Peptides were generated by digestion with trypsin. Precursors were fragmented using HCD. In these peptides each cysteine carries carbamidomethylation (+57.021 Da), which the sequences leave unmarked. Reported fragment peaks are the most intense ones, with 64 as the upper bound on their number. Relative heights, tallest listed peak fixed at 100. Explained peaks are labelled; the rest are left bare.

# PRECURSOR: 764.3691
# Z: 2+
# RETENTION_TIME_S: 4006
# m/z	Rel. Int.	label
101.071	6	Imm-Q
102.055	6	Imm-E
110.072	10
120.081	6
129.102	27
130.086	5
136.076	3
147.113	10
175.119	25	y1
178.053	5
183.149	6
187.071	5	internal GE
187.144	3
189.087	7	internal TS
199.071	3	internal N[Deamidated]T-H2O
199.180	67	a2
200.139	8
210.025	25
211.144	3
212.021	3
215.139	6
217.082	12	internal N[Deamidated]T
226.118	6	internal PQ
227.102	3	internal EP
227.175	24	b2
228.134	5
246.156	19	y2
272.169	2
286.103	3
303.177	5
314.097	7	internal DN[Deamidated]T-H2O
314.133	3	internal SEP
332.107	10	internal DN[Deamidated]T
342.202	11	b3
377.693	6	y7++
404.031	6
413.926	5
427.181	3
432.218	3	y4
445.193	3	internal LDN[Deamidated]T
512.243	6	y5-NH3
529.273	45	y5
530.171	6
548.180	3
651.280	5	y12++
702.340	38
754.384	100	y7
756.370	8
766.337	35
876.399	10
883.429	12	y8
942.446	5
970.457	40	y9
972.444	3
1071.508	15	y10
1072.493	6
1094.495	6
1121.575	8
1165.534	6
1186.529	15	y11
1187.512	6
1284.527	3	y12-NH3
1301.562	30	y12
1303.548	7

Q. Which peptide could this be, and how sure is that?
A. ILDN[Deamidated]TSEPQPGEAR (confident)

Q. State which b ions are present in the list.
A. b2 and b3.

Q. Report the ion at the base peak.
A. That peak, m/z 754.384, is y7: the last 7 residues (PQPGEAR), charge 1+.

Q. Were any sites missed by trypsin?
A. None were missed.